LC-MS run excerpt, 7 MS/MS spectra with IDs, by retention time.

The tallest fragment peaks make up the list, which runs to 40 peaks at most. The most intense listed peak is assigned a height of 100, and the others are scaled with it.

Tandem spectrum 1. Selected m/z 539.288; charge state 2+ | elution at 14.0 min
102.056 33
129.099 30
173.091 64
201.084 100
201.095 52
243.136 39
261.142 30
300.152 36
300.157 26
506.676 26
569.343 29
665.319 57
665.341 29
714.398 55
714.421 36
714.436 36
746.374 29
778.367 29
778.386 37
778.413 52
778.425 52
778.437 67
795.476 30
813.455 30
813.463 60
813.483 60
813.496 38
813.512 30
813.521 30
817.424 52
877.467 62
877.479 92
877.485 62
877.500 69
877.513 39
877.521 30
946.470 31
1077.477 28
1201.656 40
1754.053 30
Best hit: AEVLRTM(ox)EL
Certainty: 99%
Not ruled out: none
Chemical formula: C45H80N12O16S; From protein: Charged multivesicular body protein 4a (CHMP4A, Q9BY43); Protein's organism: Homo sapiens; Residues whose order the peaks leave open: A1-E2, T6-M7
Fragment ions:
y2: 261.142
y5: 665.319
y6: 778.413
y7: 877.479
b2: 201.084
b3: 300.157
b5: 569.343
b7: 817.424
b8: 946.470
y2-18: 243.136
y6-64: 714.421
y7-64: 813.483
a2: 173.091
immonium E: 102.056

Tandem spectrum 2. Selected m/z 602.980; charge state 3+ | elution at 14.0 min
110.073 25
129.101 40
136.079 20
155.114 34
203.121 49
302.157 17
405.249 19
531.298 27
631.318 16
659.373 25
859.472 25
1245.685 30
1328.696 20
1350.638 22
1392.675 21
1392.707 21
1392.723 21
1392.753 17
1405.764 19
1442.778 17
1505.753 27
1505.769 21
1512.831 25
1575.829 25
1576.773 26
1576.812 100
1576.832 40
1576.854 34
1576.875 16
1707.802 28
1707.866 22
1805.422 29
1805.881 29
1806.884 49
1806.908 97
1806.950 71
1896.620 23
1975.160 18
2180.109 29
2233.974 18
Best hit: VMALM(ox)ASLDAEKAQGQK
Certainty: 95%
Not ruled out: none
Chemical formula: C75H131N21O26S2; From protein: Bone marrow stromal antigen 2 (BST2, Q10589); Protein's organism: Homo sapiens; Residues whose order the peaks leave open: A6-D9, A10-E11, A13-K17
Fragment ions:
y5: 531.298
y6: 659.373
y8: 859.472
y12: 1245.685
y13: 1392.675
y14: 1505.769
y15: 1576.812
y16: 1707.866
b3: 302.157
y1-18: 129.101
y13-64: 1328.696
y15-64: 1512.831
a2: 203.121
parent: 1806.908

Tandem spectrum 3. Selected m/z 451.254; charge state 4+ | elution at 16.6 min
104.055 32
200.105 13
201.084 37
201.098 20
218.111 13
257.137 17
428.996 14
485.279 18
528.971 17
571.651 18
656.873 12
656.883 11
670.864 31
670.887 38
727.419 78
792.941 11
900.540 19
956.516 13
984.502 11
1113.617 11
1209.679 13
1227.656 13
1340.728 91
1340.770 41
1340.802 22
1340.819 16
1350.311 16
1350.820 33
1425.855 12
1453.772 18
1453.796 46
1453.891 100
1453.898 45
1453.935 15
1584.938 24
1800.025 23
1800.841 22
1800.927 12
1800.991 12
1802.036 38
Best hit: KPVSKMRMATPLLMQA
Certainty: 90%
Not ruled out: none
Chemical formula: C78H140N22O20S3; From protein: HLA class II histocompatibility antigen gamma chain (CD74, P04233); Protein's organism: Homo sapiens; Residues whose order the peaks leave open: K1-P11
Fragment ions:
y2: 218.111
b11: 1227.656
b12: 1340.770
b12^2: 670.887
b13: 1453.796
b13^2: 727.419
b13^3: 485.279
b14: 1584.938
b14^2: 792.941
b14^3: 528.971
b15^3: 571.651
y2-18: 200.105
y2-17: 201.084
b10-17: 1113.617
b11-18: 1209.679
a13: 1425.855
immonium M: 104.055

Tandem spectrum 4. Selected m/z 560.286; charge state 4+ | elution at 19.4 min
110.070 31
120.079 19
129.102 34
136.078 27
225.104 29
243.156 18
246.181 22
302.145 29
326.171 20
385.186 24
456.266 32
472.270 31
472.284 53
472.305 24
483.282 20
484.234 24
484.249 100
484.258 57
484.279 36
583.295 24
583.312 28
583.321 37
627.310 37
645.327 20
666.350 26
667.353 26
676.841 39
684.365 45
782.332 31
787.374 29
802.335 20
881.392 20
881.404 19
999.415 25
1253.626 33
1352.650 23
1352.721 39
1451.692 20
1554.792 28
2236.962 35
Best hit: RTPEVTCVVVDVSHEDPEVK
Certainty: 90%
Not ruled out: none
Chemical formula: C95H156N26O34S; Residues whose order the peaks leave open: R1-E4, V10-D16, P17-E18, V19-K20
Fragment ions:
y2: 246.181
y4: 472.270
y11: 1253.626
y11^2: 627.310
y12: 1352.650
y12^2: 676.841
y13: 1451.692
y14: 1554.792
b4: 484.249
b5: 583.321
b6: 684.365
b7: 787.374
y1-18: 129.102
b6-18: 666.350
b6-17: 667.353
b7-18^2: 385.186
b9-18^2: 484.258
int. PEV: 326.171
immonium H: 110.070

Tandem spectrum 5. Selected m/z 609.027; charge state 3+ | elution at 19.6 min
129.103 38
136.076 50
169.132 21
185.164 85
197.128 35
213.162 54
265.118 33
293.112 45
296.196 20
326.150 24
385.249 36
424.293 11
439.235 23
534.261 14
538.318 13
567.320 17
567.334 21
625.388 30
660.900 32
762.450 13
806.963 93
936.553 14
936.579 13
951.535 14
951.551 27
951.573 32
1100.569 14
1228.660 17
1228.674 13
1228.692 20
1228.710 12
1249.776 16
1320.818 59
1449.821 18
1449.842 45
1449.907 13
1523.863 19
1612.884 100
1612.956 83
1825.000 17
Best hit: LVYEAGLKPNNLKPVVA
Certainty: 90%
Not ruled out: none
Chemical formula: C85H141N21O23; From protein: Serotransferrin (TF, Q29443); Protein's organism: Bos taurus; Residues whose order the peaks leave open: L1-V2, G6-K8, P9-K13, P14-A17
Fragment ions:
y4: 385.249
y9: 951.573
y12: 1249.776
y12^2: 625.388
y13: 1320.818
y13^2: 660.900
y14: 1449.842
y15^2: 806.963
y15^3: 538.318
b2: 213.162
a2: 185.164
int. PV-28: 169.132
int. PV: 197.128
int. YE-28: 265.118
int. YE: 293.112
int. PVV: 296.196
int. PNN: 326.150
int. KPVV: 424.293
int. PNNL: 439.235
int. PNNLK: 567.334
immonium Y: 136.076

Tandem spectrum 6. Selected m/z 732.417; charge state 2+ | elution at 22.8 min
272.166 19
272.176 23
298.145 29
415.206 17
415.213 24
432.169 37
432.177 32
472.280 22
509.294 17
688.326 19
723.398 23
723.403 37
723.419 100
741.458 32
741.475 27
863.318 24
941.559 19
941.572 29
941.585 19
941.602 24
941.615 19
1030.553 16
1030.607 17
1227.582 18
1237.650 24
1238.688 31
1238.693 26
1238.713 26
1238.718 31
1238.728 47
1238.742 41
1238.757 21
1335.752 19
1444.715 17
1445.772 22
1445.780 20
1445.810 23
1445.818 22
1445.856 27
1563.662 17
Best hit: QPPEASIAVVSIPR
Certainty: 90%
Not ruled out: none
Chemical formula: C65H110N18O20; From protein: Amino acid transporter heavy chain SLC3A2 (SLC3A2, P08195); Protein's organism: Homo sapiens; Residues whose order the peaks leave open: P3-A5, S6-I7, A8-V10, S11-I12, P13-R14
Fragment ions:
y2: 272.176
y4: 472.280
y7: 741.458
y9: 941.572
y12: 1238.713
y13: 1335.752
parent-18^2: 723.403

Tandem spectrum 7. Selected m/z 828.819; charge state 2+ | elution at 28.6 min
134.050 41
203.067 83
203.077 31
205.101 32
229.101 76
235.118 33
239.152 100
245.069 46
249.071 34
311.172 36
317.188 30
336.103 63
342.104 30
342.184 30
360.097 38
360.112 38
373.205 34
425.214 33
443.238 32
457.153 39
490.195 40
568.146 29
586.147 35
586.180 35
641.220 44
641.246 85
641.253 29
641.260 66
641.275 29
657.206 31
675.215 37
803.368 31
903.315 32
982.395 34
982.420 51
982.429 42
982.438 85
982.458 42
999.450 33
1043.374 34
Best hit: EDDEDAPMITGFSDD
Certainty: 99%
Not ruled out: none
Chemical formula: C67H97N15O32S; From protein: Sortilin-related receptor (SORL1, Q92673); Protein's organism: Homo sapiens; Residues whose order the peaks leave open: E1-D2, E4-A6, P7-M8, T10-F12
Fragment ions:
y1: 134.050
y2: 249.071
y3: 336.103
y6: 641.246
y9: 982.420
b2: 245.069
b3: 360.097
b6: 675.215
b8: 903.315
b3-18: 342.104
b5-18: 586.147
b6-18: 657.206
int. PMI: 342.184
int. PMIT: 443.238

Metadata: Sample source (organism): Homo sapiens. The sample: run type: fraction series; strain: IHW09075; material: HLA-homozygous B lymphoblastoid cells; medium: RPMI with 15% fetal bovine serum and sodium pyruvate; extract: HLA-DQ-bound peptides (SPVL3 antibody affinity eluate); fraction: RP-HPLC fraction 21. Digestion: none; peptides measured without protease treatment. MS/MS acquired on TripleTOF 5600.